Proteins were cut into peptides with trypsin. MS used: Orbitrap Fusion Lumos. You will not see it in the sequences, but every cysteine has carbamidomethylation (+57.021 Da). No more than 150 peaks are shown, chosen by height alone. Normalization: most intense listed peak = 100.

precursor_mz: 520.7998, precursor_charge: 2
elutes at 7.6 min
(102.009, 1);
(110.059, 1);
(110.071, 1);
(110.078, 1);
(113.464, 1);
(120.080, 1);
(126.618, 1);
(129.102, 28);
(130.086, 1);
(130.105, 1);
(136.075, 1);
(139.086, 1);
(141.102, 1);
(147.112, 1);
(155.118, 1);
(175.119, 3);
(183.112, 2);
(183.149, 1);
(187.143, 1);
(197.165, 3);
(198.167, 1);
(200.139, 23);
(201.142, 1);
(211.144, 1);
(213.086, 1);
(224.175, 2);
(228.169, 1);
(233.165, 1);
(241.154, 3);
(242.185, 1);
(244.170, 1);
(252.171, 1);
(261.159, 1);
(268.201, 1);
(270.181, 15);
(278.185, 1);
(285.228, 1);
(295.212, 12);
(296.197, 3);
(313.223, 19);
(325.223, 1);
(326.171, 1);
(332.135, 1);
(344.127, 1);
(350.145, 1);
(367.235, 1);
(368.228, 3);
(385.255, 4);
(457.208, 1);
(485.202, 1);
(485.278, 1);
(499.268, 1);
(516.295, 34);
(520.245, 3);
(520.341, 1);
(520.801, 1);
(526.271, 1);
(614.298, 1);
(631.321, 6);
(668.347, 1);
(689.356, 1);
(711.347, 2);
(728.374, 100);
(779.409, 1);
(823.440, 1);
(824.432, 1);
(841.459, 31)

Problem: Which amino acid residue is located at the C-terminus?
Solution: Arginine, written R.

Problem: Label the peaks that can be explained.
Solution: 175.119 y1; 385.255 y3; 516.295 y4; 631.321 y5; 728.374 y6; 841.459 y7; 485.278 y8^2; 200.139 b2; 313.223 b3; 368.228 y3-NH3; 499.268 y4-NH3; 614.298 y5-NH3; 711.347 y6-NH3; 823.440 y7-H2O; 824.432 y7-NH3; 183.112 b2-NH3; 295.212 b3-H2O; 296.197 b3-NH3; 285.228 a3; 520.801 parent^2; 183.149 internal LP-CO; 211.144 internal LP; 213.086 internal PD; 242.185 internal KL; 326.171 internal LPD; 344.127 internal PDM; 457.208 internal LPDM; 201.142 b2 13C

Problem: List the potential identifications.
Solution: AKLPDMPLR - almost certain